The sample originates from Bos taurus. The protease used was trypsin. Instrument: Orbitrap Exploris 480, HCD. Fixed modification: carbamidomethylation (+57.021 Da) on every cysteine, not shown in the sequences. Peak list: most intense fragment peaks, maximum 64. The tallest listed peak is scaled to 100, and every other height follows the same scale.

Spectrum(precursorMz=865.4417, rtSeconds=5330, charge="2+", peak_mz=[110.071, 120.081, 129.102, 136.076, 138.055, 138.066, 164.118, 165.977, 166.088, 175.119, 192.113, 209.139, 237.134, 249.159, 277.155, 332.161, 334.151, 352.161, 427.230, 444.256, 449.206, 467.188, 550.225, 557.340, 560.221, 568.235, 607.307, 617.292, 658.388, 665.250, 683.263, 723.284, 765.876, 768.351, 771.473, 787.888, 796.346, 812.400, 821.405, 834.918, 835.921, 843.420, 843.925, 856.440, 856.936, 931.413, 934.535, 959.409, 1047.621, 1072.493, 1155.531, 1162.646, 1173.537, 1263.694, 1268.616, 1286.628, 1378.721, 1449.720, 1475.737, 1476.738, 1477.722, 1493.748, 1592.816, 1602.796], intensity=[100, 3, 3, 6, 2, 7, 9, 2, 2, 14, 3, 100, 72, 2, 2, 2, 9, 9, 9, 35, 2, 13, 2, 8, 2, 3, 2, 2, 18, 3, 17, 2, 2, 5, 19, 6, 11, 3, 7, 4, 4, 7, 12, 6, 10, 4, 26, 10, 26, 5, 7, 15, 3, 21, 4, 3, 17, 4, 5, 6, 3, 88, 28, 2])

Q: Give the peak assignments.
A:
110.071 imm H
136.076 imm Y
175.119 y1
209.139 a2
237.134 b2
249.159 int. LY-28
277.155 int. LY
334.151 b3-18
352.161 b3
427.230 y4-17
444.256 y4
467.188 b4
550.225 b5-18
557.340 y5
568.235 b5
658.388 y6
665.250 b6-18
683.263 b6
768.351 a7
771.473 y7
796.346 b7
856.440 prec-18^2
856.936 prec-18^2 iso1
931.413 a8
934.535 y8
959.409 b8
1047.621 y9
1072.493 b9
1155.531 b10-18
1162.646 y10
1173.537 b10
1263.694 y11
1268.616 b11-18
1286.628 b11
1378.721 y12
1475.737 y13-18
1476.738 y13-18 iso1
1493.748 y13
1592.816 y14

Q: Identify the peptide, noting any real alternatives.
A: HVDDTDLYLTIPTAR - 0.99

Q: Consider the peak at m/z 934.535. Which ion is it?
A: m/z 934.535 is identified as y8, representing the last 8 residues (YLTIPTAR), charge 1+.

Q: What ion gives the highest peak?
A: The peak at m/z 110.071 is imm H: the immonium ion of histidine.